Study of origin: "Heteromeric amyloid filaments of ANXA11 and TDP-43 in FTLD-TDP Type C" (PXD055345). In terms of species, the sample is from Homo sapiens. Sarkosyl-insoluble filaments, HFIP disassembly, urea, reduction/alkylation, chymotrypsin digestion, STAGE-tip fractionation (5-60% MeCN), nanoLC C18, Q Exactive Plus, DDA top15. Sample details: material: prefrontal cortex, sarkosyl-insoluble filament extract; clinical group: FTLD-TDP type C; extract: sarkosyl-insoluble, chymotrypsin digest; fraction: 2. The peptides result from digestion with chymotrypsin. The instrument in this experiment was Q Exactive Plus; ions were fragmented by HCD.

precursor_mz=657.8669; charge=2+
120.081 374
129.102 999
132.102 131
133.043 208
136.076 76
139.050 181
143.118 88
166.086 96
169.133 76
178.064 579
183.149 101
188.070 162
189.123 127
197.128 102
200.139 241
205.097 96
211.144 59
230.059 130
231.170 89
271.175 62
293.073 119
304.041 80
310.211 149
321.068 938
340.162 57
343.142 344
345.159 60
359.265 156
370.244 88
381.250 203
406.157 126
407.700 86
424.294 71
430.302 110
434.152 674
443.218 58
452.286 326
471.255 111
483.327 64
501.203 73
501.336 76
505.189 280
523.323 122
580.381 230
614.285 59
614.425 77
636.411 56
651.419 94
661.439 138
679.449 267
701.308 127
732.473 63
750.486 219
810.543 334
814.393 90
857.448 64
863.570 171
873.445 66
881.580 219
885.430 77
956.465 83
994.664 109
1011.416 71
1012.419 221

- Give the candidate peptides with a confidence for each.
  C(+57.02)C(+57.02)IAPVLAAKVL (prob. 99%)

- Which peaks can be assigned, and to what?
  132.10 (y1), 133.04 (a1), 231.17 (y2), 271.18 (internal AAK), 293.07 (a2), 310.21 (internal PVL), 321.07 (b2), 345.16 (internal C(+57.02)IA), 359.27 (y3), 370.24 (internal AAKV), 381.25 (internal IAPV), 406.16 (a3), 430.30 (y4), 434.15 (b3), 452.29 (internal PVLAA), 501.34 (y5), 505.19 (b4), 580.38 (internal PVLAAK), 614.43 (y6), 701.31 (b6), 810.54 (y8), 814.39 (b7), 881.58 (y9), 885.43 (b8), 956.47 (b9), 994.66 (y10)

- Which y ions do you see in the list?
  y1, y2, y3, y4, y5, y6, y8, y9 and y10.

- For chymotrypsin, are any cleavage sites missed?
  1 missed, following L7.